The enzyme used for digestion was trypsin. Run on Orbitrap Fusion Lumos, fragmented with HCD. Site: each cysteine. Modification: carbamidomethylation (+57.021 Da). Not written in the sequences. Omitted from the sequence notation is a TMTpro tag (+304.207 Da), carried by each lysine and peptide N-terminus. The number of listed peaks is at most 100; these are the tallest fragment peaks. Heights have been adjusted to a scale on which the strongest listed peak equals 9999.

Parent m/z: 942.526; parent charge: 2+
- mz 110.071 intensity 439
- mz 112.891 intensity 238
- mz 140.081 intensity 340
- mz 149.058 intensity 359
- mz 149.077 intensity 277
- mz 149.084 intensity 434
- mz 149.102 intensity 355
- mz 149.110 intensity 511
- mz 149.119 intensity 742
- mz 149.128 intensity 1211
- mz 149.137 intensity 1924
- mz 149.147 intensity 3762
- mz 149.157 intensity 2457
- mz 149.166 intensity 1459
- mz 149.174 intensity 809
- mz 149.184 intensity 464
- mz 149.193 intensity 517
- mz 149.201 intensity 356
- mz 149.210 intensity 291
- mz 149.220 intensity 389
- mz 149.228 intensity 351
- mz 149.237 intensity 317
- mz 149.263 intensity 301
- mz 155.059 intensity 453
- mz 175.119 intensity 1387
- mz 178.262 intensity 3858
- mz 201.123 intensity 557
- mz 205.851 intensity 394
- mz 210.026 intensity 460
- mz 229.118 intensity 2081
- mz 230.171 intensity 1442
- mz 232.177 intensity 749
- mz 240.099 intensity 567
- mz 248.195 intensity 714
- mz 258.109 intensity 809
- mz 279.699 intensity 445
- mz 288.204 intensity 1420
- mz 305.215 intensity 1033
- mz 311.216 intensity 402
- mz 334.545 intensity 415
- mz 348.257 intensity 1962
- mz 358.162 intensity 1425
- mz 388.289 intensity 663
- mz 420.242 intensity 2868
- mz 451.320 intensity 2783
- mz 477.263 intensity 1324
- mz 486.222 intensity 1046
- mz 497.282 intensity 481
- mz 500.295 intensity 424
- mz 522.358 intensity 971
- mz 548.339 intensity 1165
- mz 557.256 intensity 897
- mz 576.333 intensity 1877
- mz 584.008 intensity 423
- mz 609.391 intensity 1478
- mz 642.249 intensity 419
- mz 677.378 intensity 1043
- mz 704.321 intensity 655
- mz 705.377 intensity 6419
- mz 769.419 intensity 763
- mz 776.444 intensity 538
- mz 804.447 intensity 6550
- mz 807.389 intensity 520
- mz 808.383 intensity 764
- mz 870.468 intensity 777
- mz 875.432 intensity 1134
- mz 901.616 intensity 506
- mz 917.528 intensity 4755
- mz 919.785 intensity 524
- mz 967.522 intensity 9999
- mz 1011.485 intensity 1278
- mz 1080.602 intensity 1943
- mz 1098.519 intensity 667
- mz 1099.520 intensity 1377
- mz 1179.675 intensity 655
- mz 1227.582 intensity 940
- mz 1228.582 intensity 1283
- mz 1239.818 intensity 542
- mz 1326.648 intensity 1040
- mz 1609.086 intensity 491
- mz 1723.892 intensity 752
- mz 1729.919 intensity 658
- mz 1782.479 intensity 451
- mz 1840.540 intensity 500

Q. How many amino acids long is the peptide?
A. Residue count: 12.

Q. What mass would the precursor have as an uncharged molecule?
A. The value is 1883.037 Da, the product of (m/z − 1.00728) and 2.

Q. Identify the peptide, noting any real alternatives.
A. DGVEVLPTCSAK
How sure: very high, 99%
Other possibilities: n/a

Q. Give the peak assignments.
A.
967.522 → y6+
804.447 → b5+
705.377 → b4+
917.528 → b6+
420.242 → b1+
451.320 → y1+
229.118 → int. VE
1080.602 → y7+
576.333 → b3+
609.391 → y3+
477.263 → b2+
548.339 → a3+
677.378 → a4+
305.215 → tag ion
522.358 → y2+
870.468 → y5+
769.419 → y4+
1179.675 → y8+
201.123 → int. VE-CO
776.444 → a5+

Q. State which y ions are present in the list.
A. y1, y2, y3, y4, y5, y6, y7 and y8.

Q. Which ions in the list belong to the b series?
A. b1, b2, b3, b4, b5 and b6.

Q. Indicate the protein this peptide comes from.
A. Transforming, acidic coiled-coil containing protein 2 (Tacc2, E9Q8T1), residues 272 to 283.